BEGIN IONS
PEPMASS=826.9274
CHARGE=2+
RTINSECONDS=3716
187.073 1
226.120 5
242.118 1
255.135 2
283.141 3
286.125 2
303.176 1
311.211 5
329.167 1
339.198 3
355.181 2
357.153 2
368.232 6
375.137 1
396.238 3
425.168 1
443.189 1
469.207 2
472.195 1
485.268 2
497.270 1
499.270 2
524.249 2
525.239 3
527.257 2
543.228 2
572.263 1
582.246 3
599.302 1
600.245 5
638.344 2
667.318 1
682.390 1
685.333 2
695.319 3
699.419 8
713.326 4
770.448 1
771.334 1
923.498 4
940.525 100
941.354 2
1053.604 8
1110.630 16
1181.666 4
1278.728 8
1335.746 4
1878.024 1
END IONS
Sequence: GEMGPAGIP[Oxidation]GAP[Oxidation]GLLGAR
Probability: 75%
Alternative assignments: anything else (confidence 25%)
Assignments:
  303.176 y3
  699.419 y7
  770.448 y8
  940.525 y10
  1053.604 y11
  1110.630 y12
  1181.666 y13
  1278.728 y14
  1335.746 y15
  187.073 b2
  375.137 b4
  472.195 b5
  543.228 b6
  600.245 b7
  713.326 b8
  682.390 y7-NH3
  923.498 y10-NH3
  695.319 b8-H2O
  685.333 a8
  226.120 internal GPA
  283.141 internal GPAG
  286.125 internal MGP

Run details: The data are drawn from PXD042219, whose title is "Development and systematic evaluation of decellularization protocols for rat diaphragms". Sample organism: Rattus norvegicus. Enzyme: trypsin. Source instrument: impact II.